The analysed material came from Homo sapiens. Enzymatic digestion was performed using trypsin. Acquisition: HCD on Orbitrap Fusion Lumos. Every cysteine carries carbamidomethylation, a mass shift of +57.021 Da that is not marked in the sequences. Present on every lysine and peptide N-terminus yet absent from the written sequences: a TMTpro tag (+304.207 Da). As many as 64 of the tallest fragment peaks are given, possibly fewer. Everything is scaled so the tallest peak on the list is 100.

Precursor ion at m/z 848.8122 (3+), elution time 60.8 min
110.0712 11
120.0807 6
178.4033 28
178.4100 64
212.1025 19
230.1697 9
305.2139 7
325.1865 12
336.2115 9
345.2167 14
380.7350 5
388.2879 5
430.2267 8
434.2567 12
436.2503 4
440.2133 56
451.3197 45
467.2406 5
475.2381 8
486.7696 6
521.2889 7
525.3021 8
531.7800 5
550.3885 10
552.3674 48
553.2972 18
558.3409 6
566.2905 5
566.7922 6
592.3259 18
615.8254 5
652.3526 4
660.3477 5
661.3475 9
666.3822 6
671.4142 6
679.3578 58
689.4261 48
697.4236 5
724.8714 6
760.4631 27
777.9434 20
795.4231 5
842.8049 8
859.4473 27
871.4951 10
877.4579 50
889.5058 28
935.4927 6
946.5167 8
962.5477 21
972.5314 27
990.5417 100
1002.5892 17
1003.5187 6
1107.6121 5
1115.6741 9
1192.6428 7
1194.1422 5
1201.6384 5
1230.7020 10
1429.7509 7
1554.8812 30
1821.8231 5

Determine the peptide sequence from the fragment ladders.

The precursor ion at m/z 848.8122 carries charge 3+, so its neutral mass is 2543.415 Da.

y ions in order from the C-terminus, measured from water plus a proton (19.018):
y1 451.3197: +432.3019 = K(+304.21)
y2 552.3674: +101.0477 = T
y3 689.4261: +137.0587 = H
y4 760.4631: +71.0370 = A
y5 889.5058: +129.0427 = E
y6 1002.5892: +113.0834 = L/I
y7 1115.6741: +113.0849 = L/I
y8 1230.7020: +115.0279 = D
y? 1554.8812: +324.1792 = an unread stretch
How far from the last y ion to MH+? 989.54 = an unread stretch

b-ion ladder, read starting at the N-terminus, from a single proton (1.007):
b1 434.2567: +433.2494 = E with the terminal +304.21
b2 521.2889: +87.0322 = S
b3 592.3259: +71.0370 = A
b4 679.3578: +87.0319 = S
b6 877.4579: +198.1001 = a gap that could be P + T
b7 990.5417: +113.0838 = L/I
b9 1201.6384: +211.0967 = a gap that could be N + P
b11 1429.7509: +228.1125 = a gap that could be D + L/I, or E + V, or M + P

Across the two ladders, b 1201.6384 to the complement of y 1230.7020: 113.09 = L/I

Partial sequence: ESAS[198.1001 Da]L[211.0967 Da]LDLLEAHTK. Leu and Ile weigh the same, so both are written L.

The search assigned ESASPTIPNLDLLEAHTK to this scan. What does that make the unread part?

PT weighs 198.100, for the gap of 198.1001.
PN weighs 211.096, for the gap of 211.0967.
Total: 2543.409 Da calculated, 2543.415 Da from the precursor.

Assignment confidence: high
Ion assignments: 990.5417 b7+, 679.3578 b4+, 440.2133 int PNLD, 877.4579 b6+, 689.4261 y3+, 552.3674 y2+, 451.3197 y1+, 1554.8812 y11+, 889.5058 y5+, 760.4631 y4+, 859.4473 b6-H2O+, 972.5314 b7-H2O+, 962.5477 a7+, 777.9434 y11++, 212.1025 int PN, 592.3259 b3+, 553.2972 int PNLDL, 1002.5892 y6+, 345.2167 y3++, 325.1865 int IPN, 434.2567 b1+, 110.0712 immonium H, 871.4951 y5-H2O+, 1230.7020 y8+, 661.3475 b4-H2O+, 1115.6741 y7+, 336.2115 y3-H2O++, 842.8049 precursor-H2O+++, 1429.7509 b11+, 305.2139 tag ion, 521.2889 b2+, 671.4142 y3-H2O+, 558.3409 y7++, 666.3822 int PNLDLL, 1201.6384 b9+, 380.7350 y4++, 436.2503 y5-H2O++